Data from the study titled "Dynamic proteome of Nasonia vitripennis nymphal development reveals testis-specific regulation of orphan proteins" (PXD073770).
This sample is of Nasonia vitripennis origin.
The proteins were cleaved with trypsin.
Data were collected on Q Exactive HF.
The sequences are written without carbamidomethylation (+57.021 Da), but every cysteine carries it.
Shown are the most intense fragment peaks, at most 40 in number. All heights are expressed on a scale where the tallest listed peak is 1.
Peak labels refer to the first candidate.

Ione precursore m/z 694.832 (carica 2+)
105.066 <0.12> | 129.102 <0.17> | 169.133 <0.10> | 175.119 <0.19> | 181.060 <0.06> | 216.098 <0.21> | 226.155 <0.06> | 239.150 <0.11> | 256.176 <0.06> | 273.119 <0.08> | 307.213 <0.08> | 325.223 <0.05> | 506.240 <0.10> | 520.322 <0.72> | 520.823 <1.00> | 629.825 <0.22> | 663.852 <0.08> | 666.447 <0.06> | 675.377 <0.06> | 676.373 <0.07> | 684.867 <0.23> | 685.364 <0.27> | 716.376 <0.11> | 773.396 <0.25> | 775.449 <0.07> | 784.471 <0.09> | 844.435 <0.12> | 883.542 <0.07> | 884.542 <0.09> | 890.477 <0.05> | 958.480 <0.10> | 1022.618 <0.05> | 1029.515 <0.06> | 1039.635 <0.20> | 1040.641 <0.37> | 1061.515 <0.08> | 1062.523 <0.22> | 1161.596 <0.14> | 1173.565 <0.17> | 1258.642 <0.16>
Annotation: 506.240 (y4), 716.376 (y6 +PI), 773.396 (y7 +G), 844.435 (y8 +A), 958.480 (y9 +N), 1029.515 (y10 +A), 1173.565 (y12 +GS), 216.098 (b2 +SQ), 273.119 (b3 +G), 129.102 (y1-18)
Peptide candidates:
#1 SQGSANAGPINNMK: 99%
Elemental formula: C55H93N19O21S
Calculated monoisotopic mass: 1387.6514 Da
Explained intensity: 21%
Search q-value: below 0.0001
Neutral mass: 1387.649 Da
Order not shown by the fragments: S1-Q2, P9-I10, N11-K14